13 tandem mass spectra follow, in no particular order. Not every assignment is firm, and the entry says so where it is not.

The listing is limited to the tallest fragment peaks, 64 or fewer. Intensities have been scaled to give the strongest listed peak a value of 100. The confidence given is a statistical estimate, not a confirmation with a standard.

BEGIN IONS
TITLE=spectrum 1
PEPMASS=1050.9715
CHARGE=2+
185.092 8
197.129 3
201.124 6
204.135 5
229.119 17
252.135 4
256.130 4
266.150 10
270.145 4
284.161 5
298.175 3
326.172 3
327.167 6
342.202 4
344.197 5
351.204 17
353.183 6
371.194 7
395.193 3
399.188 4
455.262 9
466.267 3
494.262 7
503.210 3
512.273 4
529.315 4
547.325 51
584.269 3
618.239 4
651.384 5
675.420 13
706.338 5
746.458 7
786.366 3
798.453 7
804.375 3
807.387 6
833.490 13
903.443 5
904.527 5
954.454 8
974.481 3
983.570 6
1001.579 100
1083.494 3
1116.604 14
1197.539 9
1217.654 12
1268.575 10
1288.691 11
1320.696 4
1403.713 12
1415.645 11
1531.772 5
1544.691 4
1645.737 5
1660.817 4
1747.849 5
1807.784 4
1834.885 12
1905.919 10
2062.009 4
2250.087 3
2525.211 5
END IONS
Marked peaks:
y7: 706.34
y8 +T: 807.39
y9 +F: 954.45
y10 +E: 1083.49
y11 +N: 1197.54
y12 +A: 1268.58
y13 +F: 1415.65
y14 +E: 1544.69
y15 +T: 1645.74
y2-NH3: 201.12
Leading candidate: EASPATEFANEFTGENSTAK
Match confidence: 90%
Calculated monoisotopic mass: 2099.9284 Da
Error: +0.0 ppm
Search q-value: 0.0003

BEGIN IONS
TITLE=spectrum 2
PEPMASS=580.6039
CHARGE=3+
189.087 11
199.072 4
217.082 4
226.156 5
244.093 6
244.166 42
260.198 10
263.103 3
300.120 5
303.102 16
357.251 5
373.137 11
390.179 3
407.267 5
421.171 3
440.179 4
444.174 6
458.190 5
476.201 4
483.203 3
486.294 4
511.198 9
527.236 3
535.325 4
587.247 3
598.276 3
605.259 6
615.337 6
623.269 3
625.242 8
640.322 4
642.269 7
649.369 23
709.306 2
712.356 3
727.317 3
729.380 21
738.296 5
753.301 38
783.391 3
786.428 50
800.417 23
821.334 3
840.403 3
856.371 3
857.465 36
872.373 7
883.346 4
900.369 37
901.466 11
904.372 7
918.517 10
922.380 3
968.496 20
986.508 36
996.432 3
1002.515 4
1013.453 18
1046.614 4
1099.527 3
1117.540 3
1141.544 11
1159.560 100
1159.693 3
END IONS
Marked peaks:
y2 +PK: 244.17
y3 +I: 357.25
y4 +E: 486.29
y5 +E: 615.34
y6 +N: 729.38
y7 +A: 800.42
y8 +T: 901.47
y9 +T: 1002.52
y10 +D: 1117.54
b2 +TS: 189.09
b5 +ESA: 476.20
b6 +F: 623.27
b7 +D: 738.30
y2-H2O: 226.16
y6-NH3: 712.36
y7-NH3: 783.39
y10-H2O: 1099.53
b3-H2O: 300.12
b5-H2O: 458.19
b6-H2O: 605.26
b8-H2O: 821.33
b9-H2O: 922.38
int. NEE: 373.14
int. SAFD: 421.17
int. ANEE: 444.17
Leading candidate: TSESAFDTTANEEIPK
Match confidence: 99%
Calculated monoisotopic mass: 1738.7897 Da
Error: +0.1 ppm
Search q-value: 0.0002

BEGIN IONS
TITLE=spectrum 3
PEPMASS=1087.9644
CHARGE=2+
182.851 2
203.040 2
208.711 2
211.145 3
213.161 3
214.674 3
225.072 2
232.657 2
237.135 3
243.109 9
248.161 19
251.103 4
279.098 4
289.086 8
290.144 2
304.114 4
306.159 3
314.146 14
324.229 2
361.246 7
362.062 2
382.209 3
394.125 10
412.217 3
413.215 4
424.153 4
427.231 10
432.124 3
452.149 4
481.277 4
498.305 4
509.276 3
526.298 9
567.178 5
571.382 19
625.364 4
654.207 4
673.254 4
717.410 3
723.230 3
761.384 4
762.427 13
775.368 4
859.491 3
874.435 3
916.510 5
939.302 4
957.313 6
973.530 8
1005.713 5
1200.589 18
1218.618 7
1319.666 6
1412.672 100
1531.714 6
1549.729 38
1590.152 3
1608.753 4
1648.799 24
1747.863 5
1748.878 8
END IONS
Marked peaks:
y2 +TK: 248.16
y3 +I: 361.25
y5 +PL: 571.38
y8 +SSN: 859.49
y9 +G: 916.51
y10 +G: 973.53
y12 +MN: 1218.62
y13 +T: 1319.67
y16 +SSD: 1608.75
b2 +[Acetyl]-MD: 289.09
b3 +Y: 452.15
b4 +D: 567.18
b5 +S: 654.21
b8 +SDT: 957.31
b6-H2O: 723.23
b8-H2O: 939.30
a3: 424.15
int. SDT: 304.11
int. PLI: 324.23
int. DYD: 394.13
int. SNPL: 412.22
Leading candidate: [Acetyl]-MDYDSSDTMNGGSSNPLITK
Match confidence: 99%
Calculated monoisotopic mass: 2173.9144 Da
Error: -0.1 ppm
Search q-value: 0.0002

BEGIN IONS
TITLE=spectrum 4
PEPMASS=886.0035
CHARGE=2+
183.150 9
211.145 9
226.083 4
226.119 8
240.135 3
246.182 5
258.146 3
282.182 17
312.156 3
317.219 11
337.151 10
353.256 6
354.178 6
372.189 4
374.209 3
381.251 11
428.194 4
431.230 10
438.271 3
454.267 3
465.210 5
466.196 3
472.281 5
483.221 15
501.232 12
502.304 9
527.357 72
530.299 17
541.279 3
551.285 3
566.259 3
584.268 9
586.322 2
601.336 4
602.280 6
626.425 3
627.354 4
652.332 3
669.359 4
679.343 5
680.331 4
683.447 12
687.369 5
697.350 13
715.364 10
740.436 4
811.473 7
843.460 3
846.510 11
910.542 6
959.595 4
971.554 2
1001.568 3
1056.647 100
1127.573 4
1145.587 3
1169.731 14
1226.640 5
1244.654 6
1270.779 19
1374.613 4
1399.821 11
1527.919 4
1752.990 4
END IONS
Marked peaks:
y2 +VK: 246.18
y3 +A: 317.22
y5 +PI: 527.36
y6 +V: 626.43
y7 +G: 683.45
y8 +Y: 846.51
y9 +L: 959.60
y10 +P: 1056.65
y11 +L: 1169.73
y12 +T: 1270.78
y13 +E: 1399.82
y14 +K: 1527.92
b3 +ENK: 372.19
b4 +E: 501.23
b5 +T: 602.28
b6 +L: 715.36
b10: 1145.59
b11 +V: 1244.65
b2-H2O: 226.08
b3-H2O: 354.18
b4-H2O: 483.22
b5-H2O: 584.27
b6-H2O: 697.35
b10-H2O: 1127.57
b11-H2O: 1226.64
a6: 687.37
int. LP-CO: 183.15
int. LP: 211.15
int. KE-H2O: 240.14
int. KE: 258.15
int. PIA: 282.18
int. PLY: 374.21
int. VPIA: 381.25
int. PLYG: 431.23
int. KETL: 472.28
int. PLYGV: 530.30
int. PLYGVP: 627.35
Leading candidate: ENKETLPLYGVPIAVK
Match confidence: 99%
Calculated monoisotopic mass: 1769.9927 Da
Error: -0.2 ppm
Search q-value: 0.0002

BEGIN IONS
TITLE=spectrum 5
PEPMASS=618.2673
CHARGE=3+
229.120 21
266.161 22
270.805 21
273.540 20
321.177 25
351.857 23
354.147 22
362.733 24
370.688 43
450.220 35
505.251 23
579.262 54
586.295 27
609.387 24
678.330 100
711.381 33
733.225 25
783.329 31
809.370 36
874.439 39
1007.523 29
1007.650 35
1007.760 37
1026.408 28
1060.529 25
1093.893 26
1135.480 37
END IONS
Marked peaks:
y3 +SSK: 321.18
y4 +E: 450.22
y5 +E: 579.26
y6 +V: 678.33
y7 +M: 809.37
b7-H2O: 783.33
b9-H2O: 1026.41
Leading candidate: ENGKNEEQDMVEESSK
Match confidence: 90%
Calculated monoisotopic mass: 1851.7793 Da
Error: +0.4 ppm
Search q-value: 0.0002

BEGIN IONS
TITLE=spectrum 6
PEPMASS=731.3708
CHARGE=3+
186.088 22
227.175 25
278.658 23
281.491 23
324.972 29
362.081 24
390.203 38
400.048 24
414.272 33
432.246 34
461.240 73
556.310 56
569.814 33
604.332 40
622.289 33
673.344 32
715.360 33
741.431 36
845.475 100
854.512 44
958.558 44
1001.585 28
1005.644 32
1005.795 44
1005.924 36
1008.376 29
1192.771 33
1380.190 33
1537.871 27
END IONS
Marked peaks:
y4: 432.25
y6 +AT: 604.33
y8 +LQ: 845.48
y9 +I: 958.56
b9: 1008.38
y7-NH3: 715.36
Leading candidate: GYIEDEDDALLILQATLDGK
Match confidence: 90%
Calculated monoisotopic mass: 2191.0896 Da
Error: +0.4 ppm
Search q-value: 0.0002

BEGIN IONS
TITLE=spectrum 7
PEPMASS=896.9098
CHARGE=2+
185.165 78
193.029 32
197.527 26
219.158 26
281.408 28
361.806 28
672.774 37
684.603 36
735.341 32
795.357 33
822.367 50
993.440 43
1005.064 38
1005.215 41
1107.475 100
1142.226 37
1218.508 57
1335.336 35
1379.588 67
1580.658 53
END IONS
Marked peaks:
y6: 735.34
y7 +S: 822.37
y9 +GN: 993.44
y10 +N: 1107.48
y13 +GSQ: 1379.59
y15 +SN: 1580.66
y11-NH3: 1218.51
a2: 185.17
Leading candidate: LVSNGSQNGNSEDNMVK
Match confidence: 90%
Calculated monoisotopic mass: 1791.8057 Da
Error: -0.4 ppm
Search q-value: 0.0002

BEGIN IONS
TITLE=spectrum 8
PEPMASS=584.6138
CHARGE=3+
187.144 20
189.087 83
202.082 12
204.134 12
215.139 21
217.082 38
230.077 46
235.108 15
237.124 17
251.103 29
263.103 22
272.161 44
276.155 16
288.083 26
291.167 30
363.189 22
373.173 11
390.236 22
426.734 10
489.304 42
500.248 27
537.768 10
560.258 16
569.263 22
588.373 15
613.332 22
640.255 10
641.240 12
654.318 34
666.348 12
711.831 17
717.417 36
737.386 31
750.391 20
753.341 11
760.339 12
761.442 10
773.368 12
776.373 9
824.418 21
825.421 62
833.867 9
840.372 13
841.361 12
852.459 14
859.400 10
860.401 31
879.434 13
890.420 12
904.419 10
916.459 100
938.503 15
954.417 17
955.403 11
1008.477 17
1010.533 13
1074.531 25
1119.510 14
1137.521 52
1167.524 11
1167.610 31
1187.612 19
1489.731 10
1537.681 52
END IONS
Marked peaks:
y8: 916.46
y10 +GT: 1074.53
y10^2+: 537.77
y11 +L: 1187.61
y14 +NST: 1489.73
b2 +FD: 263.10
y8-CH4SO: 852.46
y9-H2O^2+: 500.25
y10-CH4SO: 1010.53
a2: 235.11
Leading candidate: FDNSTLGTPTTHVSM[Oxidation]K
Match confidence: 90%
Calculated monoisotopic mass: 1750.8196 Da
Error: -0.0 ppm
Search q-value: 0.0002

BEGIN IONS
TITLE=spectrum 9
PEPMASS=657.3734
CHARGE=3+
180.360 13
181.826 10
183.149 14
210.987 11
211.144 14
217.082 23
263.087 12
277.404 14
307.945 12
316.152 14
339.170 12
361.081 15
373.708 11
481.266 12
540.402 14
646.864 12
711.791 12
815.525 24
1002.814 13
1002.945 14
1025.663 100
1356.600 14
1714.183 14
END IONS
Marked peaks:
y7: 815.53
y9 +PI: 1025.66
b2 +TD: 217.08
b3 +V: 316.15
int. LP-CO: 183.15
int. LP: 211.14
Leading candidate: TDVVDSTNLPILELLSLK
Match confidence: 60%

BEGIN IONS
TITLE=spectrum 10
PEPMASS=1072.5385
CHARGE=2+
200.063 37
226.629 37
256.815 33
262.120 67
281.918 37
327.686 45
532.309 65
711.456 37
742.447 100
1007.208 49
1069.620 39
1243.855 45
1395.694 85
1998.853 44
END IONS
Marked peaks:
y5: 532.31
y7 +PI: 742.45
b2 +FN: 262.12
Leading candidate: FNFDLLDWTYSPIIQSGK
Match confidence: 60%

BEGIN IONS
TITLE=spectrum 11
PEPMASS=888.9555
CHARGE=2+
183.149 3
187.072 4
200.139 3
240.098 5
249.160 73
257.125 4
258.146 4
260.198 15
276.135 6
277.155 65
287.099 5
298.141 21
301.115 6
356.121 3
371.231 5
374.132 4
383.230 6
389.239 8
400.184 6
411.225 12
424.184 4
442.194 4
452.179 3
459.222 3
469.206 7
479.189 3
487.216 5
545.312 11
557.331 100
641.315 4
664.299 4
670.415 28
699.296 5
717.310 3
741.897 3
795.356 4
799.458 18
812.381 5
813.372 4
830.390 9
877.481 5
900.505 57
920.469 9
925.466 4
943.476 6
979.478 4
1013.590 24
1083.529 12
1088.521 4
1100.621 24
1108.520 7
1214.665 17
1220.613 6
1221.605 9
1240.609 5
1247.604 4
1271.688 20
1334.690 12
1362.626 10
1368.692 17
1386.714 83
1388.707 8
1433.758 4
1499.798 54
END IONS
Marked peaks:
y6: 664.30
y9 +TTL: 979.48
y10 +E: 1108.52
y11 +L: 1221.61
y12 +L: 1334.69
y13 +V: 1433.76
y2-H2O: 258.15
Leading candidate: GQSAVLLETTLGEMAEK
Match confidence: 85%
Calculated monoisotopic mass: 1775.8975 Da
Error: -0.6 ppm
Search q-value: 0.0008

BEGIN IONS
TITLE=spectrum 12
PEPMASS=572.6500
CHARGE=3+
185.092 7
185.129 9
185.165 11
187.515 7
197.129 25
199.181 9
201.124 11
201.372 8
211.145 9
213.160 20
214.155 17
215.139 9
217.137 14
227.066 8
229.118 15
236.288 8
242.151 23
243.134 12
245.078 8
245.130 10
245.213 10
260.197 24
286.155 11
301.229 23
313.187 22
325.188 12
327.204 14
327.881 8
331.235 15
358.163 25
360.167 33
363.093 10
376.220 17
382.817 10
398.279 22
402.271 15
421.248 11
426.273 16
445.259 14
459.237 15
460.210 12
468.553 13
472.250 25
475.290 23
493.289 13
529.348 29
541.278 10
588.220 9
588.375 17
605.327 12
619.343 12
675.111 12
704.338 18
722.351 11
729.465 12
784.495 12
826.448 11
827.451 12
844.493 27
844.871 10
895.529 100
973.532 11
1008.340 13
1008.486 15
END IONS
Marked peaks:
y4: 529.35
y6 +SI: 729.47
y7 +D: 844.49
y8 +E: 973.53
b2 +ML: 245.13
a2: 217.14
Leading candidate: MLLASNLEDSIQILR
Match confidence: 90%
Calculated monoisotopic mass: 1714.9288 Da
Error: -0.3 ppm
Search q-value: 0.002

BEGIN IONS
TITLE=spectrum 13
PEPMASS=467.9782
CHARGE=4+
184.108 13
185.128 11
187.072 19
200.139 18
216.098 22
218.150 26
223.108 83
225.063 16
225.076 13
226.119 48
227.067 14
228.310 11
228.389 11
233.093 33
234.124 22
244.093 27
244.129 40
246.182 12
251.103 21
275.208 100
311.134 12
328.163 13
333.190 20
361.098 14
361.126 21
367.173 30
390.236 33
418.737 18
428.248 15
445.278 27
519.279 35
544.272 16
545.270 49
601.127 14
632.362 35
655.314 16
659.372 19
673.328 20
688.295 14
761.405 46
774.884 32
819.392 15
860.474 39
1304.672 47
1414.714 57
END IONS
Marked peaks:
y2 +KK: 275.21
y3 +D: 390.24
y4 +E: 519.28
y5 +L: 632.36
y6 +E: 761.41
y7 +V: 860.47
y11: 1304.67
b2 +YS: 251.10
y12-H2O: 1414.71
b2-H2O: 233.09
a2: 223.11
int. AD: 187.07
int. QS: 216.10
int. DQ: 244.09
int. DK: 244.13
Leading candidate: YSADQSNDKVELEDKK
Match confidence: 99%
Calculated monoisotopic mass: 1867.8800 Da
Error: +2.0 ppm
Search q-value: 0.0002

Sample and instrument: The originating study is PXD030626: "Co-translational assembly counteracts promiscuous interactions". Organism of origin: Saccharomyces cerevisiae. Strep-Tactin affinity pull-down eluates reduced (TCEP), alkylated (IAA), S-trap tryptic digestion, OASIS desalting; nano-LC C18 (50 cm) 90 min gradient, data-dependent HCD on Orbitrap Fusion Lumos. The digesting enzyme was trypsin. Mass spectrometer: Orbitrap Fusion Lumos. The peak lists were processed by MaxQuant, which moves fragments of known charge to their 1+ m/z.